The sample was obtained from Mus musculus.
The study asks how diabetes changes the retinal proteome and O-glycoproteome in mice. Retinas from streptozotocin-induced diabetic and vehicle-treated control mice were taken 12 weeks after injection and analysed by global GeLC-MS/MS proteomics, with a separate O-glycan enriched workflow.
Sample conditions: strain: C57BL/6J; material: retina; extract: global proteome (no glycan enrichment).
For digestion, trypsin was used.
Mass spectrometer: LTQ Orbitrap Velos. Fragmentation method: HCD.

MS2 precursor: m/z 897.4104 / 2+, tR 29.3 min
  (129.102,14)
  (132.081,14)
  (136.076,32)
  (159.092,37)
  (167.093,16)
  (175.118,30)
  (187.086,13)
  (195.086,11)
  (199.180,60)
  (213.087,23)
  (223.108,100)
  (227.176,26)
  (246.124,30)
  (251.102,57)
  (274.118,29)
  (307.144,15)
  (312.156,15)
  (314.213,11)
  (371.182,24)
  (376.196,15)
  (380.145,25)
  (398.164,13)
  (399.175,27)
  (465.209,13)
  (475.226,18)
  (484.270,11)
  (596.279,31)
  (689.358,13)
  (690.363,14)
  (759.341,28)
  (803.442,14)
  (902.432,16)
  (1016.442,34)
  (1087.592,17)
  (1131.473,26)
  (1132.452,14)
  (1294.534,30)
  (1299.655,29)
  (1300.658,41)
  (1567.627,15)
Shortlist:
* LISWYDNE(me)YGYSNR - 90%
Mods: methylation on E8
Formula: C82H112N20O26
Neutral mass: 1792.806 Da
Labelled peaks:
  (129.102,14) (?)
  (132.081,14) (?)
  (136.076,32) (imm(Y))
  (159.092,37) (imm(W))
  (167.093,16) (?)
  (175.118,30) (y(1))
  (187.086,13) (?)
  (195.086,11) (?)
  (199.180,60) (a(2))
  (213.087,23) (?)
  (223.108,100) (?)
  (227.176,26) (b(2))
  (246.124,30) (?)
  (251.102,57) (?)
  (274.118,29) (?)
  (307.144,15) (?)
  (312.156,15) (?)
  (314.213,11) (b(3))
  (371.182,24) (?)
  (376.196,15) (y(3))
  (380.145,25) (?)
  (398.164,13) (?)
  (399.175,27) (?)
  (465.209,13) (?)
  (475.226,18) (?)
  (484.270,11) (?)
  (596.279,31) (y(5))
  (689.358,13) (?)
  (690.363,14) (?)
  (759.341,28) (y(6))
  (803.442,14) (?)
  (902.432,16) (?)
  (1016.442,34) (y(8))
  (1087.592,17) (?)
  (1131.473,26) (y(9))
  (1132.452,14) (?)
  (1294.534,30) (y(10))
  (1299.655,29) (?)
  (1300.658,41) (?)
  (1567.627,15) (y(12))